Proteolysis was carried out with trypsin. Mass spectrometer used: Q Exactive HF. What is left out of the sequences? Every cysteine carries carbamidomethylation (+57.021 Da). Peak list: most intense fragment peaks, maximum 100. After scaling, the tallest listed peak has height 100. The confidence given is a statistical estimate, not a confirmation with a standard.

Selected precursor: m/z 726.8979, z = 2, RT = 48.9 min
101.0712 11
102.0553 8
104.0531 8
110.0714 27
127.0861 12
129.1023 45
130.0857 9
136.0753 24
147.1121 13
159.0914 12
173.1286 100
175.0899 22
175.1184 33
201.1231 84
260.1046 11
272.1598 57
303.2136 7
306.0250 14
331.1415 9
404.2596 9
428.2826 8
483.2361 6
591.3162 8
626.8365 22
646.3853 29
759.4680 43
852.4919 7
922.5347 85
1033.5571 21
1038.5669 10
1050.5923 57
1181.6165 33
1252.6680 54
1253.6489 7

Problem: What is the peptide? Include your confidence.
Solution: SIAMQYLELTKR 99%

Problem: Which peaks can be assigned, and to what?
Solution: Q immonium 101.0712, E immonium 102.0553, M immonium 104.0531, Y immonium 136.0753, a2 173.1286, y1 175.1184, b2 201.1231, internal MQ 260.1046, b3 272.1598, y2 303.2136, internal AMQ 331.1415, y3 404.2596, y9(2+) 591.3162, y10(2+) 626.8365, y5 646.3853, y6 759.4680, y7 922.5347, y8-NH3 1033.5571, y8 1050.5923, y10 1252.6680

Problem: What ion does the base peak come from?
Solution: Peak m/z 173.1286 -> a2: the first 2 residues (SI), charge 1+, minus CO.

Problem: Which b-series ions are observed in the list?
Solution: b2 and b3.